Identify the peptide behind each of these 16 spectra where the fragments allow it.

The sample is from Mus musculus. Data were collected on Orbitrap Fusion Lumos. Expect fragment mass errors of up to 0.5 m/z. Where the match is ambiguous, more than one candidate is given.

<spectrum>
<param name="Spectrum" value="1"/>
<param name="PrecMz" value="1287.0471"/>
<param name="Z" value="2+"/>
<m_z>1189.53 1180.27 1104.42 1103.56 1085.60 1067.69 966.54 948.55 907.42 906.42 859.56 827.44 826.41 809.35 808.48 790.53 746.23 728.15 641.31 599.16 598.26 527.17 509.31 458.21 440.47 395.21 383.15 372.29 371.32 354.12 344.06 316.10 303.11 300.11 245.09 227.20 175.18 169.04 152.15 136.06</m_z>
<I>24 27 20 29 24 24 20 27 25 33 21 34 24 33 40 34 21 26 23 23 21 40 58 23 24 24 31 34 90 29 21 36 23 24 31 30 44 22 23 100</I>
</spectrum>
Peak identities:
| m/z | ion |
|---|---|
| 175.18 | y1 |
| 245.09 | b2 |
| 316.10 | b3 |
| 354.12 | y3-NH3 |
| 371.32 | y3 |
| 598.26 | y6-H3PO4 |
| 641.31 | b6-H2O |
| 728.15 | b7-H2O |
| 746.23 | b7 |
| 808.48 | y8-H3PO4 |
| 827.44 | b8-H2O |
| 906.42 | y8 |
| 966.54 | y10-H3PO4 |
| 1103.56 | y11-H3PO4 |
| 1104.42 | y11-H3PO4 iso1 |
Likeliest peptide: EDALDDSVSSSS(+79.97)VHASPLASS(+79.97)PVR (confidence 20%) or EDALDDSVS(+79.97)SSSVHASPLASS(+79.97)PVR (confidence 15%) or EDALDDSVSS(+79.97)SSVHASPLASS(+79.97)PVR (confidence 15%) or EDALDDSVSSS(+79.97)SVHASPLASS(+79.97)PVR (confidence 15%)
The peaks do not settle the modification site.

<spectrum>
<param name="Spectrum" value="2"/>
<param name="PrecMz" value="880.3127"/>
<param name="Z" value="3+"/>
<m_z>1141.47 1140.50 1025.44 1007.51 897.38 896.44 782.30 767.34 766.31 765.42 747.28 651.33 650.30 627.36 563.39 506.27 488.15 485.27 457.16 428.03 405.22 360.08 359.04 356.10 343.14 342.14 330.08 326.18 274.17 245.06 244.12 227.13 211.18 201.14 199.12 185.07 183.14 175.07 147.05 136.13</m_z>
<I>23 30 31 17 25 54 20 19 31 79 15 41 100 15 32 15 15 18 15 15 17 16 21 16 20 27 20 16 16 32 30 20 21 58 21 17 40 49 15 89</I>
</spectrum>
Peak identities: none made
Likeliest peptide: unidentified

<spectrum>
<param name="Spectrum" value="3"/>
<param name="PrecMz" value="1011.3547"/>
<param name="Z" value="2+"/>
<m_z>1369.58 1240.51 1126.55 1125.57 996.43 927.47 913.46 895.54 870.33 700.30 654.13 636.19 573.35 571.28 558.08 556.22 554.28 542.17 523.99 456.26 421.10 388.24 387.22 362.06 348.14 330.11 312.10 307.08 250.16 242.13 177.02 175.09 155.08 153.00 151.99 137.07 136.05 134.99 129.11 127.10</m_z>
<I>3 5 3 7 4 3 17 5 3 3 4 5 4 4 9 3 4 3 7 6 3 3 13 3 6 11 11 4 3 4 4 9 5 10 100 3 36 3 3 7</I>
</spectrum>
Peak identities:
| m/z | ion |
|---|---|
| 127.10 | a2 |
| 155.08 | b2 |
| 175.09 | y1 |
| 242.13 | b3 |
| 387.22 | y3 |
| 388.24 | y3 iso1 |
| 456.26 | y4-H3PO4 |
| 554.28 | y4 |
| 571.28 | y5-H3PO4 |
| 700.30 | y6-H3PO4 |
| 870.33 | y8-H3PO4 |
| 927.47 | y9-H3PO4 |
Likeliest peptide: GPSS(+79.97)QEDESGGLEDS(+79.97)PDR (confidence 45%) or GPSSQEDES(+79.97)GGLEDS(+79.97)PDR (confidence 45%) or GPS(+79.97)SQEDESGGLEDS(+79.97)PDR (confidence 10%)
The peaks do not settle the modification site.
Taxon: Mus musculus

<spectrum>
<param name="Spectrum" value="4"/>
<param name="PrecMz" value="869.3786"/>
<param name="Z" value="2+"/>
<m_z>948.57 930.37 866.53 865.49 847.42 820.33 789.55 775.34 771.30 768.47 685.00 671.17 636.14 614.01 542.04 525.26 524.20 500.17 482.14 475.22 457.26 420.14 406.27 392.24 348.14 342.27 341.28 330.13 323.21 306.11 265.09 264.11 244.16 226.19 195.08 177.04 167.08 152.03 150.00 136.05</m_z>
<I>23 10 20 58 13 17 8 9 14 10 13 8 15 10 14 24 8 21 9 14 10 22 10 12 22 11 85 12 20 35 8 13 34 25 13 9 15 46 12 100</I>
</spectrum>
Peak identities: none made
Likeliest peptide: unknown

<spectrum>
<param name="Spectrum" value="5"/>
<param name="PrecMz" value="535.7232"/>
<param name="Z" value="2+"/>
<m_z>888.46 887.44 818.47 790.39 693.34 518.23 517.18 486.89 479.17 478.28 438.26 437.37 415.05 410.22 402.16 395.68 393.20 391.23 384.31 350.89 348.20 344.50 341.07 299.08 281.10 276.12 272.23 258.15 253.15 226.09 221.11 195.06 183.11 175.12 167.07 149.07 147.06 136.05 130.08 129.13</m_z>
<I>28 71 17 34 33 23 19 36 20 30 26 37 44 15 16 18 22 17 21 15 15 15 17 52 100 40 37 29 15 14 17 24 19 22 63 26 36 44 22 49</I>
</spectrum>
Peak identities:
| m/z | ion |
|---|---|
| 129.13 | y1-H2O |
| 147.06 | y1 |
| 183.11 | b2-H3PO4 |
| 253.15 | a2 |
| 258.15 | y2-H2O |
| 276.12 | y2 |
| 281.10 | b2 |
| 391.23 | y3 |
| 395.68 | y7++ |
| 478.28 | y4 |
| 486.89 | precursor-H3PO4++ |
| 693.34 | y6 |
| 790.39 | y7 |
Likeliest peptide: IS(+79.97)PSQSDEK (confidence 99%)
Taxon: Mus musculus

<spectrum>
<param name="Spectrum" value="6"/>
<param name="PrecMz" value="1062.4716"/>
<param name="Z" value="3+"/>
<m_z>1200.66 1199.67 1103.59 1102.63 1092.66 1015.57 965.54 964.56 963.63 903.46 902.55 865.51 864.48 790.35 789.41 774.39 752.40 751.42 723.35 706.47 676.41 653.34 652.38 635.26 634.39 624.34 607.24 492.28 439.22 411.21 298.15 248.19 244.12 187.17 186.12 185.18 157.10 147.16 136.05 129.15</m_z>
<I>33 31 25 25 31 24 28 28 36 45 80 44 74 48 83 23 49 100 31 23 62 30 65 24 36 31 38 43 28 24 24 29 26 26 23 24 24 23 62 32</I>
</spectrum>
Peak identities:
| m/z | ion |
|---|---|
| 129.15 | y1-H2O |
| 147.16 | y1 |
| 157.10 | a2 or b3++ |
| 185.18 | b2 |
| 248.19 | y2 |
| 411.21 | b4-NH3 |
| 492.28 | y4 |
| 607.24 | y5 |
| 652.38 | b6 |
| 653.34 | b6 iso1 |
| 751.42 | b7 |
| 752.40 | b7 iso1 |
| 774.39 | y6 |
| 789.41 | y7-H3PO4 |
| 790.35 | y7-H3PO4 iso1 |
| 864.48 | b8 |
| 865.51 | b8 iso1 |
| 902.55 | y8-H3PO4 |
| 903.46 | y8-H3PO4 iso1 |
| 963.63 | b9 |
| 964.56 | b9 iso1 |
| 1015.57 | y9-H3PO4 |
| 1092.66 | b10 |
| 1102.63 | y10-H3PO4 |
| 1199.67 | y11-H3PO4 |
| 1200.66 | y10 |
Likeliest peptide: ALQDSHVIVEGGSGEGQGS(+79.97)PSLLLS(+79.97)DDETK (confidence 80%) or ALQDSHVIVEGGS(+79.97)GEGQGSPSLLLS(+79.97)DDETK (confidence 20%)
The peaks do not settle the modification site.
Taxon: Mus musculus

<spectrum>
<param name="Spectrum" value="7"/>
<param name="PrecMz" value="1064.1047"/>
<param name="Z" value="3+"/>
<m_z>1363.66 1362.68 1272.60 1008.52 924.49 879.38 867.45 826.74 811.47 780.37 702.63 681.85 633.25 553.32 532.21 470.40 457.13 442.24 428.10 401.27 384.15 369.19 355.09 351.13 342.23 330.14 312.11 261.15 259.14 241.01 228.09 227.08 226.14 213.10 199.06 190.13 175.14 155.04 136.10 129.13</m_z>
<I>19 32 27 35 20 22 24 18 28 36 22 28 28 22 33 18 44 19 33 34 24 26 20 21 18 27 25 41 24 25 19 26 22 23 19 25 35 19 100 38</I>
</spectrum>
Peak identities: none made
Likeliest peptide: unknown

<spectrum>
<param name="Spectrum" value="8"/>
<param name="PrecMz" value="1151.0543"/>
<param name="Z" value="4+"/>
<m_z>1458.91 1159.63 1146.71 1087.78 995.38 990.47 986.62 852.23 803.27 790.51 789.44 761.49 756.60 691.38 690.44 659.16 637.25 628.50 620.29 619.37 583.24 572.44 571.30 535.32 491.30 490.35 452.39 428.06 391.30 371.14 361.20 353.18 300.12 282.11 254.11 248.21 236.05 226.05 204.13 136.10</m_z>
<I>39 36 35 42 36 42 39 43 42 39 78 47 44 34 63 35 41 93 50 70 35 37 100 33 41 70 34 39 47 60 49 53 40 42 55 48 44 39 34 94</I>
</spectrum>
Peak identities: none made
Likeliest peptide: not identified

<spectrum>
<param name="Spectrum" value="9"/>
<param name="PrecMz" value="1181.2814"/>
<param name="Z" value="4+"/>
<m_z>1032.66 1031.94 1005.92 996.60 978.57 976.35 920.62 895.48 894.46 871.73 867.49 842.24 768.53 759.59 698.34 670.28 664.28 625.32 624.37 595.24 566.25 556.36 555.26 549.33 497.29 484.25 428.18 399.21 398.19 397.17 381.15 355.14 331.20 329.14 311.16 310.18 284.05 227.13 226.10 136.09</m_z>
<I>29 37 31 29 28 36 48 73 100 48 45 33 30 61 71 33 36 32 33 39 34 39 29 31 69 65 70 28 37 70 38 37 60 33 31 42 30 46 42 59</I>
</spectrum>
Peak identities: none made
Likeliest peptide: unidentified

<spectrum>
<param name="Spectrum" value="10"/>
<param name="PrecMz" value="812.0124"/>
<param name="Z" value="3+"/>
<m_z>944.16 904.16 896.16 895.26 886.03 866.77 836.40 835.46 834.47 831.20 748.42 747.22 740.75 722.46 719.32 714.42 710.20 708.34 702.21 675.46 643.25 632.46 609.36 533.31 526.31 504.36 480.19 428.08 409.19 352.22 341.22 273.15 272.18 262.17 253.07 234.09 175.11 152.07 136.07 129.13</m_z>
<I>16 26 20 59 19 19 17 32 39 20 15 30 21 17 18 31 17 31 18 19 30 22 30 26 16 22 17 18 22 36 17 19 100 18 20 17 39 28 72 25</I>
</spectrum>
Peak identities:
| m/z | ion |
|---|---|
| 175.11 | y1 |
| 272.18 | y2 |
| 341.22 | y3-H3PO4 |
| 352.22 | b3 |
| 409.19 | b4 |
| 480.19 | b5 |
| 609.36 | y5 or b6 |
| 708.34 | b13++ |
| 722.46 | b7 |
| 740.75 | y19+++ or y12-H2O++ |
Likeliest peptide: VDHGAEIITQS(+79.97)PSRSS(+79.97)VAS(+79.97)PR (confidence 20%) or VDHGAEIITQS(+79.97)PSRS(+79.97)SVAS(+79.97)PR (confidence 15%) or VDHGAEIITQS(+79.97)PS(+79.97)RSSVAS(+79.97)PR (confidence 10%) or VDHGAEIIT(+79.97)QS(+79.97)PSRSSVAS(+79.97)PR (confidence 10%)
The peaks do not settle the modification site.

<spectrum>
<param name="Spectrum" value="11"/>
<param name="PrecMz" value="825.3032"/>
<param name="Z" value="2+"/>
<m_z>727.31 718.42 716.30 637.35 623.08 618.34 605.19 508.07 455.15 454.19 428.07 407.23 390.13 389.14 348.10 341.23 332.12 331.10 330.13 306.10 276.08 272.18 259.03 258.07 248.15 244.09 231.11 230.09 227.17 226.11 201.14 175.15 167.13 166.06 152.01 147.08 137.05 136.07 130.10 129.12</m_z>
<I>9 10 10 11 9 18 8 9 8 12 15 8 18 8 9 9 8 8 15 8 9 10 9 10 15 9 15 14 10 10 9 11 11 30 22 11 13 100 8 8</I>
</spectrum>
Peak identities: none made
Likeliest peptide: no reliable match

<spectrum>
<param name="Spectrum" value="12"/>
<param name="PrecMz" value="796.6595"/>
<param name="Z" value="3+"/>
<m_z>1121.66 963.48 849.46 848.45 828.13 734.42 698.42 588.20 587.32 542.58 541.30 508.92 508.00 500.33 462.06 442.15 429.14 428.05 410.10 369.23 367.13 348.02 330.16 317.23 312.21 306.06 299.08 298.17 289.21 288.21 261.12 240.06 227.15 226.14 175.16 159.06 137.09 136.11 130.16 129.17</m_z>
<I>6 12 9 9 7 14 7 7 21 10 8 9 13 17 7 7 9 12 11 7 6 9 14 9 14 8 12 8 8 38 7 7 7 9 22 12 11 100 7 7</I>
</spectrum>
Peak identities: none made
Likeliest peptide: no reliable match

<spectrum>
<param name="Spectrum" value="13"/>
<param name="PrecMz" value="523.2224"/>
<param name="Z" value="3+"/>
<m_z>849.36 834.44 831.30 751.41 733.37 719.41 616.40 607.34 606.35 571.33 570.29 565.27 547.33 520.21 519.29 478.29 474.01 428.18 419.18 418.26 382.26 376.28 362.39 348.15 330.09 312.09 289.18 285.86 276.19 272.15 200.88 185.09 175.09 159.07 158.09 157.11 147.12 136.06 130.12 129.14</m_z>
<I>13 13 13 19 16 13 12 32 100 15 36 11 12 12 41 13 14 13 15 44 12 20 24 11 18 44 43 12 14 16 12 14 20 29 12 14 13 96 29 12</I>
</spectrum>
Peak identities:
| m/z | ion |
|---|---|
| 157.11 | a2 or y1-H2O |
| 159.07 | Imm-W |
| 175.09 | y1 |
| 185.09 | b2 |
| 272.15 | y3-NH3 |
| 289.18 | y3 |
| 376.28 | b7-H3PO4++ |
| 418.26 | y4 |
| 419.18 | y4 iso1 |
| 478.29 | b5-H3PO4 |
| 519.29 | y5 |
| 520.21 | y5 iso1 |
| 565.27 | b6-H3PO4 |
| 606.35 | y6 |
| 607.34 | y6 iso1 |
| 719.41 | y7 |
| 751.41 | b7-H3PO4 |
| 831.30 | b7-H2O |
| 849.36 | b7 |
Likeliest peptide: SPS(+79.97)HSSWLSTEGGR (confidence 45%) or S(+79.97)PSHSSWLSTEGGR (confidence 35%) or SPSHS(+79.97)SWLSTEGGR (confidence 20%)
The peaks do not settle the modification site.
Taxon: Mus musculus

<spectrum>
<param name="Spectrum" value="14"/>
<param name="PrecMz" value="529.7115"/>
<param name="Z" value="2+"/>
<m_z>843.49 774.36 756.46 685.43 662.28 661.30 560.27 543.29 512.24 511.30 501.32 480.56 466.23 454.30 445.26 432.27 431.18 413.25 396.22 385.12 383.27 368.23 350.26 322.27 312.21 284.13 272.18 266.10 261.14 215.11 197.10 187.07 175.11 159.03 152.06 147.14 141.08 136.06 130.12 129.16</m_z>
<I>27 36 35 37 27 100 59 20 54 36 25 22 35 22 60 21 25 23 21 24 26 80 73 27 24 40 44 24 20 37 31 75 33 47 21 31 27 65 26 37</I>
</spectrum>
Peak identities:
| m/z | ion |
|---|---|
| 159.03 | a2 |
| 175.11 | y1 |
| 187.07 | b2 |
| 272.18 | a3 |
| 383.27 | b4-H2O |
| 445.26 | y4-H3PO4 |
| 501.32 | y8++ |
| 543.29 | y4 |
| 560.27 | y5-H3PO4 |
| 661.30 | y6-H3PO4 |
| 662.28 | y6-H3PO4 iso1 |
| 774.36 | y7-H3PO4 |
Likeliest peptide: GELTDS(+79.97)NSR (confidence 60%) or GELTDSNS(+79.97)R (confidence 40%)
The peaks do not settle the modification site.
Taxon: Mus musculus

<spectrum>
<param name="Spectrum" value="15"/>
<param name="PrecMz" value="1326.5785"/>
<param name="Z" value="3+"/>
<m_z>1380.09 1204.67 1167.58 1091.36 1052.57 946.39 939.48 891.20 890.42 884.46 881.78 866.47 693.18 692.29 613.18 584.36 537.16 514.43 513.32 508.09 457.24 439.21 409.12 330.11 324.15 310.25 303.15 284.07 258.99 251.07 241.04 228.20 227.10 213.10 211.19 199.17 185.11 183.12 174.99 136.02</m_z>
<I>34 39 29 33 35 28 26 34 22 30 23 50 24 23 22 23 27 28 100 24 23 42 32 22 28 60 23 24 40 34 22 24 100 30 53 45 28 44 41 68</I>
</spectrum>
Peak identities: none made
Likeliest peptide: unassigned

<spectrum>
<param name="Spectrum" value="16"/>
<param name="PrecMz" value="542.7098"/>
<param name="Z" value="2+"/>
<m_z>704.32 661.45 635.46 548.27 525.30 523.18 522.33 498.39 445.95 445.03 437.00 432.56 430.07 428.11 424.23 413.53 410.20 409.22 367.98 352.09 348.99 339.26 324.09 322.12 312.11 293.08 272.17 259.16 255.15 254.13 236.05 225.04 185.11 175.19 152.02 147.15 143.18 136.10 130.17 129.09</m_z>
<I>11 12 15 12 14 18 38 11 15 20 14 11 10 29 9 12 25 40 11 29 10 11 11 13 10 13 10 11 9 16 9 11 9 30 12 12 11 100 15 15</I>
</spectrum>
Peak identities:
| m/z | ion |
|---|---|
| 175.19 | y1 |
| 185.11 | b2-H3PO4 |
| 322.12 | y2 |
| 352.09 | b3-H3PO4 |
| 409.22 | y3 |
| 522.33 | y4 |
| 523.18 | y4 iso1 |
| 635.46 | y5 |
Likeliest peptide: S(+79.97)DS(+79.97)LLSFR (confidence 99%)
Taxon: Mus musculus